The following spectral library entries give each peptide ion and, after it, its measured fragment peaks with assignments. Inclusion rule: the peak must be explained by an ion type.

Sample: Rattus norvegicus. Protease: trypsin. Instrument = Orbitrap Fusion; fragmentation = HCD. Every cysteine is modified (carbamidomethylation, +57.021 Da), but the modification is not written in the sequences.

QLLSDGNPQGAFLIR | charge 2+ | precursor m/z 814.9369
120.08 | 12 immonium F; 175.12 | 37 y1; 214.16 | 29 a2; 224.14 | 10 b2-H2O; 242.15 | 28 b2; 338.21 | 12 b3-NH3; 355.23 | 13 b3; 451.26 | 13 y8 2+
676.42 | 19 y6; 805.95 | 66 prec-H2O 2+; 901.53 | 100 y8; 1015.57 | 9 y9; 1072.59 | 31 y10; 1187.61 | 23 y11; 1257.64 | 11 y12-NH3; 1274.65 | 50 y12
1387.74 | 36 y13
Probability correct: 90%

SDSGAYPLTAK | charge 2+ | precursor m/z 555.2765
129.10 | 8 y1-H2O; 130.09 | 5 y1-NH3; 136.08 | 43 immonium Y; 145.06 | 14 int SG; 147.11 | 10 y1; 175.07 | 45 a2; 198.09 | 7 int SGA-H2O; 203.07 | 64 b2
211.14 | 7 int PL; 216.10 | 15 int SGA; 218.15 | 11 y2; 272.09 | 5 b3-H2O; 290.10 | 7 b3; 319.20 | 21 y3; 329.11 | 16 b4-H2O; 346.71 | 5 y6 2+
383.23 | 9 int PLTA; 400.14 | 7 b5-H2O; 418.16 | 7 b5; 432.29 | 5 y4; 511.33 | 8 y5-H2O; 529.33 | 100 y5; 563.21 | 6 b6-H2O; 692.40 | 69 y6
763.44 | 28 y7; 820.46 | 47 y8; 889.48 | 6 y9-H2O; 907.49 | 50 y9
Probability correct: 99%